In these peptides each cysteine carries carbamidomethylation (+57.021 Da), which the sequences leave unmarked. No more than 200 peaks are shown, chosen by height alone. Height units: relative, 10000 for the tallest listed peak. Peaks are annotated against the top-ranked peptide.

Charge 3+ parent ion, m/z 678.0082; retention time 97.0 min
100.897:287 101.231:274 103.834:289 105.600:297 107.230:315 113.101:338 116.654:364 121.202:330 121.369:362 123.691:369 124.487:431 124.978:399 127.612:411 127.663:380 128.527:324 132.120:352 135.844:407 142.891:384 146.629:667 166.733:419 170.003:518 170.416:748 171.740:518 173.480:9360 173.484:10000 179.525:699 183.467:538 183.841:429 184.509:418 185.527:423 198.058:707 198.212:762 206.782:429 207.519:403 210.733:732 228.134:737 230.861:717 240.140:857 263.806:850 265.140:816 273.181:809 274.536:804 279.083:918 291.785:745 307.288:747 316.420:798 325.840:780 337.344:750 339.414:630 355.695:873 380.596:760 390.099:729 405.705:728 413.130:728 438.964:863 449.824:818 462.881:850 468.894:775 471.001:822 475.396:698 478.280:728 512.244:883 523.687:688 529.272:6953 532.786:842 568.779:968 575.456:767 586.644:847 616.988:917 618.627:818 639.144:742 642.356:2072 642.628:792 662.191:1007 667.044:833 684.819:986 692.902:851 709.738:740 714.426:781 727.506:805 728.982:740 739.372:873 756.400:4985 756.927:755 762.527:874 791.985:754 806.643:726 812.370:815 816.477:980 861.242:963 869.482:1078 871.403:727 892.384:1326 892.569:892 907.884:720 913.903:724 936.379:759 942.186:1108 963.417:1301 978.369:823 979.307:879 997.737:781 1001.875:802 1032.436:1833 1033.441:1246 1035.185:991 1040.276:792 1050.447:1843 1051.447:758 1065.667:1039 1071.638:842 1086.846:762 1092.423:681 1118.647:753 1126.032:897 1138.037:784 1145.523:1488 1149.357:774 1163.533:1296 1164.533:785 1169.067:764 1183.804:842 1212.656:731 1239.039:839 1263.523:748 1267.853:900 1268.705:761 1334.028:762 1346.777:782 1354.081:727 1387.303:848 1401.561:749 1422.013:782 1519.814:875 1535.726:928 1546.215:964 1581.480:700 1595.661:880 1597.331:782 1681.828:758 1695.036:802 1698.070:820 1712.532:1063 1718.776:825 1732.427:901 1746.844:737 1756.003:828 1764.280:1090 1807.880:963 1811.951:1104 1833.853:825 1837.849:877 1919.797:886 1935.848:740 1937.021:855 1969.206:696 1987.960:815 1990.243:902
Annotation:
- 265.140: y5^2
- 413.130: b4
- 512.244: y5-NH3
- 529.272: y5
- 642.356: y6
- 739.372: y7-NH3
- 756.400: y7
- 869.482: y8
- 892.384: b9
- 963.417: b10
- 1032.436: b11-H2O
- 1033.441: b11-H2O isotope
- 1050.447: b11
- 1051.447: b11 isotope
- 1145.523: b12-H2O
- 1163.533: b12
- 1164.533: b12 isotope
Best match: (pyro)-QGEDVHATAASLLNLPAGER
Est. probability: 0.90
Lower-ranked matches: n/a
PTMs: cyclisation to pyroglutamate on the N-terminus
Matched intensity: 20%
Protein match: Uncharacterized protein (CHLRE_17g706600v5, A0A2K3CPA4)
Position in protein: 38-57
Measured neutral mass: 2031.003 Da
Residues whose order the peaks leave open: Q1-D4, V5-A9, P16-R20

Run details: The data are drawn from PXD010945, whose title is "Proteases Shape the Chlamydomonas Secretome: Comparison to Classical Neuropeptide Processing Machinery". The biological source of the sample is Chlamydomonas reinhardtii. Proteolytic enzyme: trypsin. Spectra were acquired by HCD fragmentation; the instrument was Orbitrap Fusion.